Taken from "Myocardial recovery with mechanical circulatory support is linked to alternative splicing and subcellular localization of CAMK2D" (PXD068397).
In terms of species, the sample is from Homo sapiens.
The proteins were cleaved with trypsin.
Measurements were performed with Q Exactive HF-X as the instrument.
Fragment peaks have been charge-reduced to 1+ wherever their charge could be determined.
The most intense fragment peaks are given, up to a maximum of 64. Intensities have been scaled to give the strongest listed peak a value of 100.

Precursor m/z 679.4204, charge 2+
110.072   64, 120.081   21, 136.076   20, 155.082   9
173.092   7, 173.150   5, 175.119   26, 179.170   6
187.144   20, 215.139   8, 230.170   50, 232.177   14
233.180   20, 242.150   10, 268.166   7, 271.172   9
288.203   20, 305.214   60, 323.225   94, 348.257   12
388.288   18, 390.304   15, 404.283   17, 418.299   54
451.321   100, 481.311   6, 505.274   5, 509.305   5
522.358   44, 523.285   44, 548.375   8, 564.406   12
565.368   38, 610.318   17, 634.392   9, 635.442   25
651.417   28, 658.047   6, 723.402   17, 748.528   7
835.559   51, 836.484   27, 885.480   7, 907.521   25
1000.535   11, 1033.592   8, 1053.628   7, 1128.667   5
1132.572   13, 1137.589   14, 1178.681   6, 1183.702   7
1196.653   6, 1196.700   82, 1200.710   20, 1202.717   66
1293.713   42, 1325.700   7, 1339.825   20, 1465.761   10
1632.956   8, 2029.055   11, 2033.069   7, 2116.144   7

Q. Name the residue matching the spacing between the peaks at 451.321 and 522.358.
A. Gap of 71.037 observed, consistent with residue mass 71.037 for alanine (A).

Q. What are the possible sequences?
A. [+304.2071]-M[+15.9949]ASLLAK[+304.2071]
Confidence in the match: 98%

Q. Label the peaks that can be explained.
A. 305.21 -> tag ion, 451.32 -> y1+, 505.27 -> b2-H2O+, 522.36 -> y2+, 523.29 -> b2+, 610.32 -> b3+, 635.44 -> y3+, 723.40 -> b4+, 748.53 -> y4+, 835.56 -> y5+, 836.48 -> b5+, 907.52 -> b6+

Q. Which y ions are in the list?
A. y1, y2, y3, y4 and y5.

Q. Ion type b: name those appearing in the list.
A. b2, b3, b4, b5 and b6.

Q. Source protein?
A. Surfeit locus protein 6 (SURF6, O75683), residues 1 to 7.

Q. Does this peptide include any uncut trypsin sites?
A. None.